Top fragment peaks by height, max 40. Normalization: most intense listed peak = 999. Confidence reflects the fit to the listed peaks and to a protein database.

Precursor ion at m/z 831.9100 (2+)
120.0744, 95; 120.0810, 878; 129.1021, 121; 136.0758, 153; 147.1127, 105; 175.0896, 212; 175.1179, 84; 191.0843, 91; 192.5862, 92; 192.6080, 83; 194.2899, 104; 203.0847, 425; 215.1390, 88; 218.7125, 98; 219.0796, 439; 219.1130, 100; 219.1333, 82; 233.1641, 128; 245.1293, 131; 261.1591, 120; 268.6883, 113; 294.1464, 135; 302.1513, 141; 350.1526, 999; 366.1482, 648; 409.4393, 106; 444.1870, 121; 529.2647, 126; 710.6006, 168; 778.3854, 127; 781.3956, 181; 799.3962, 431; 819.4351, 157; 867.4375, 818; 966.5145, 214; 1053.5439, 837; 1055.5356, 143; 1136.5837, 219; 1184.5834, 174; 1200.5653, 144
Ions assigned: imm F at 120.0810, y1-18 at 129.1021, y1 at 147.1127, a2 at 175.0896, b2 at 203.0847, int(AF) at 219.1130, int(FL-28) at 233.1641, int(LM) at 245.1293, int(FL) at 261.1591, b3 at 350.1526, y7 at 867.4375, y8 at 966.5145, y9 at 1053.5439, y10 at 1200.5653
Proposed sequence: MAFLM(+15.99)SVSFNQLMK
Confidence: 55%
Lower-ranked matches: M(+15.99)AFLMSVSFNQLMK [40%]
The site of the modification is ambiguous.
Species: Homo sapiens

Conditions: organism=Homo sapiens. Enzymatic digestion was performed using trypsin. The peptide ions were fragmented by HCD.